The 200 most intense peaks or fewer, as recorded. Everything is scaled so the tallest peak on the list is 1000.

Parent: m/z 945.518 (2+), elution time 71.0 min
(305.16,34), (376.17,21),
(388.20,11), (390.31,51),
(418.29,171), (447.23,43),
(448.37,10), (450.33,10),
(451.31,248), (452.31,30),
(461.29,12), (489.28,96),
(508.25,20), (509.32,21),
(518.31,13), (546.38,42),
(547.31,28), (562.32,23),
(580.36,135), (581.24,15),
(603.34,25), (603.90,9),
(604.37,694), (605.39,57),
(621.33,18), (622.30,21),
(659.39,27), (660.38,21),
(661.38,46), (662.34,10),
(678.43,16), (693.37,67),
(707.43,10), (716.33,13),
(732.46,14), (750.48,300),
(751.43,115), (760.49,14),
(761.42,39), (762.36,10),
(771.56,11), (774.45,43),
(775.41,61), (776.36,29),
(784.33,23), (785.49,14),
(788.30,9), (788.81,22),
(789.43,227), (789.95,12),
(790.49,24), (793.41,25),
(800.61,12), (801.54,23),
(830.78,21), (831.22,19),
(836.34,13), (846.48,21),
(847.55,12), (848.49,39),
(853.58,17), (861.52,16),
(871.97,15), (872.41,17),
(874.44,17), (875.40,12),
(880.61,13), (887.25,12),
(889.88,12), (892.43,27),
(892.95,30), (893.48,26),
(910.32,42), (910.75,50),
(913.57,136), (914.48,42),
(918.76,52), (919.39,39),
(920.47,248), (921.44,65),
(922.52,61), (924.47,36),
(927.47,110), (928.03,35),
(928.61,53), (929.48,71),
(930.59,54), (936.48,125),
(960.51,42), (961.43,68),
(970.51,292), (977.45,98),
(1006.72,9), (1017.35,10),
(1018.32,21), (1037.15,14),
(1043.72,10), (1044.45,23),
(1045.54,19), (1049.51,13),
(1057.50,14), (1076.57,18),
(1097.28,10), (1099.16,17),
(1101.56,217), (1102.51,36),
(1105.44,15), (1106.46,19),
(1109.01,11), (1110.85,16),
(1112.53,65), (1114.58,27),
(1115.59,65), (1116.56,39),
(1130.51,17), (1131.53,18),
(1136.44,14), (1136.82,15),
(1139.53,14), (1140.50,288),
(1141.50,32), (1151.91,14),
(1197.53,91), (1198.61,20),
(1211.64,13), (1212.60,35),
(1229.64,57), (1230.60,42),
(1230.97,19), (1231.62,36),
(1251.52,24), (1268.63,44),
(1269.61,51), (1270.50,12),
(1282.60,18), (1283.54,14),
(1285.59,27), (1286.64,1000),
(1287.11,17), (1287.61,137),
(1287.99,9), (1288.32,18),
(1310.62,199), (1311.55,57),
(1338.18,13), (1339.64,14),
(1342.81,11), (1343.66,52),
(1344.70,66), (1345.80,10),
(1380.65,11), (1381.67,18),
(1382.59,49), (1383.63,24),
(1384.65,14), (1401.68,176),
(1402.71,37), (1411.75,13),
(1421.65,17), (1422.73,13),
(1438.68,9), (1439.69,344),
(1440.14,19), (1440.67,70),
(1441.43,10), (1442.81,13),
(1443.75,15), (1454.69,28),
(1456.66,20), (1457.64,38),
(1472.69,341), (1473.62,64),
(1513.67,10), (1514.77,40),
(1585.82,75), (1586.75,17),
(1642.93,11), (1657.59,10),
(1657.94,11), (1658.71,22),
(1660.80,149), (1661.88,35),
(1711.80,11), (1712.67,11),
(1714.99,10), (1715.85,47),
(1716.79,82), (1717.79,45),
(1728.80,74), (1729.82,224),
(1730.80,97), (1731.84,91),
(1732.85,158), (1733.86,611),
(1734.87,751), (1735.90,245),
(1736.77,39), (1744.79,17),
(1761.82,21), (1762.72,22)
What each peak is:
451.31 → y1
580.36 → y2
693.37 → y3
750.48 → y4
913.57 → y5
970.51 → y6
1101.56 → y7
1229.64 → y8
1286.64 → y9
1401.68 → y10
1472.69 → y11
418.29 → b1
489.28 → b2
604.37 → b3
661.38 → b4
789.43 → b5
920.47 → b6
977.45 → b7
1140.50 → b8
1197.53 → b9
1310.62 → b10
1439.69 → b11
562.32 → y2-18
1212.60 → y8-17
1268.63 → y9-18
1269.61 → y9-17
1454.69 → y11-18
960.51 → b7-17
390.31 → a1
761.42 → a5
892.43 → a6
1112.53 → a8
936.48 → p-18^2
452.31 → y1+i
581.24 → y2+i
605.39 → b3+i
662.34 → b4+i
751.43 → y4+i
914.48 → y5+i
921.44 → b6+i
1102.51 → y7+i
1141.50 → b8+i
1198.61 → b9+i
1230.60 → y8+i
1270.50 → y9-17+i
1311.55 → b10+i
1402.71 → y10+i
1473.62 → y11+i
ID: [TMTpro]-LADGQMGYGLEK[TMTpro], probability 0.99
Modified residues: a TMTpro tag on the N-terminus and a TMTpro tag on K12 | Molecular formula: C71[13C]14H138N16[15N]4O25S | Intensity explained: 52% | Backbone bonds with an ion: 11 of 11 | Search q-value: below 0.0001 | Observed mass: 1889.021 Da | Order not shown by the fragments: none

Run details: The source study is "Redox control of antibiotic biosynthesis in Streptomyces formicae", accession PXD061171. Sample source (organism): Streptomyces formicae. Sample details: material: whole-cell biomass; medium: SFM agar; time: 5 days growth. Digestion of the proteins employed trypsin. Fragmentation by CID; spectra measured on Orbitrap Eclipse. Fragments were measured at unit resolution, so match them within 0.5 m/z.